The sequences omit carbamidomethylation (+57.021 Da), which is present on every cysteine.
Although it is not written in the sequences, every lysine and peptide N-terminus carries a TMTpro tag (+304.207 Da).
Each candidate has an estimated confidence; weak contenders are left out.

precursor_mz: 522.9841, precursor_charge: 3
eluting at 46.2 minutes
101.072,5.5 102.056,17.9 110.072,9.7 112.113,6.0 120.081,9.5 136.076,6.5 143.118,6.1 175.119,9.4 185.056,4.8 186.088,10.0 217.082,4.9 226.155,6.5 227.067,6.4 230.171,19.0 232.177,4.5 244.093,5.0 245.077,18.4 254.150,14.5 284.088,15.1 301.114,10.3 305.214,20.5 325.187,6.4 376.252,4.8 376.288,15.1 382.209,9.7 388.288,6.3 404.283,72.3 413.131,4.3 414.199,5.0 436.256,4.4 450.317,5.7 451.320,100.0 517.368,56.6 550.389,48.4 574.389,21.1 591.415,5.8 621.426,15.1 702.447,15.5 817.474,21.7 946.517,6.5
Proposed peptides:
#1 VIGQDEAVK [0.99]
Modified residues: only the fixed ones; Elemental formula: C57[13C]14H121N13[15N]4O21; Calculated monoisotopic mass: 1565.9274 Da; Error: +2.0 ppm; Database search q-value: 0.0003; Precursor neutral mass: 1565.930 Da; Order not fixed by the main ion series: none
Interpreted peaks: 451.320 (y1) | 550.389 (y2) | 621.426 (y3) | 404.283 (b1) | 517.368 (b2) | 574.389 (b3) | 702.447 (b4) | 817.474 (b5) | 946.517 (b6) | 376.288 (a1) | 186.088 (int. GQ) | 217.082 (int. DE-CO) | 227.067 (int. DE-H2O) | 244.093 (int. QD) | 245.077 (int. DE) | 301.114 (int. GQD) | 414.199 (int. IGQD) | 101.072 (imm Q) | 102.056 (imm E) | 305.214 (cleaved tag)

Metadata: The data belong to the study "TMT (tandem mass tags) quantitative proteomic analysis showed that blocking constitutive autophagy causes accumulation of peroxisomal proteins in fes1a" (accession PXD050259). The sample was prepared from Arabidopsis thaliana. Sample details: material: seedlings; medium: MS solid medium. The protease here was trypsin. The peptide ions were fragmented by HCD; the mass spectrometer was Q Exactive HF.